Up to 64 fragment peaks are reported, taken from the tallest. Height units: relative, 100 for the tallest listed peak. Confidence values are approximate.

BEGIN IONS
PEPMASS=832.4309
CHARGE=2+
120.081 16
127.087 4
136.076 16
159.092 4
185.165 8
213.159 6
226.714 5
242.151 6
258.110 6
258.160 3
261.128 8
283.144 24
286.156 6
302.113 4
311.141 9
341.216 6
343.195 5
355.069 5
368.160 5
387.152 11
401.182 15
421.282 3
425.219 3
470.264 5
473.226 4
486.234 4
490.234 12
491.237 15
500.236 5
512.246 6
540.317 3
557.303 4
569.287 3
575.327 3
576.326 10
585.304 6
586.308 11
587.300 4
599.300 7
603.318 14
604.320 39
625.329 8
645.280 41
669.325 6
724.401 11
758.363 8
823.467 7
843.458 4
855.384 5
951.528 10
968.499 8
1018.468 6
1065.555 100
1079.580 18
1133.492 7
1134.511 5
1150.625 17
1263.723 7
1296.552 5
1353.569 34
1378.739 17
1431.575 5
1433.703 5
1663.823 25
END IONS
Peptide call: VLQEEPPLLPGHMGF (almost certain)
Modifications: none; Molecular formula: C77H118N18O21S; Calculated mass: 1662.8440 Da; Explained intensity: 32%; Cleavages seen: 7 of 14; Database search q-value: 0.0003; Protein's organism: Homo sapiens; Observed mass: 1662.847 Da; Cleavage: one end was not made by the enzyme; Stretches of unproven order: V1-L2, P7-L8, P10-F15
Marked peaks:
y(10)	1065.555
y(6)	645.280
immonium F	120.081
int QEE	387.152
y(7)	758.363
a(2)	185.165
y(9)	968.499
b(5)	599.300
b(2)	213.159
b(3)	341.216
b(4)	470.264
int LQEE	500.236
int PPLL	421.282

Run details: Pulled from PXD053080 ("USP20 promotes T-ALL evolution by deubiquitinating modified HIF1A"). The biological material was derived from Homo sapiens. Sample conditions: material: cell lysate immunoprecipitate; genotype: USP20-Flag overexpression; treatment: anti-Flag (USP20-Flag) pull-down. Enzyme: trypsin. Instrument = Orbitrap Exploris 480. Peaks come from MaxQuant's processed lists, in which most multiply charged fragments are given as 1+.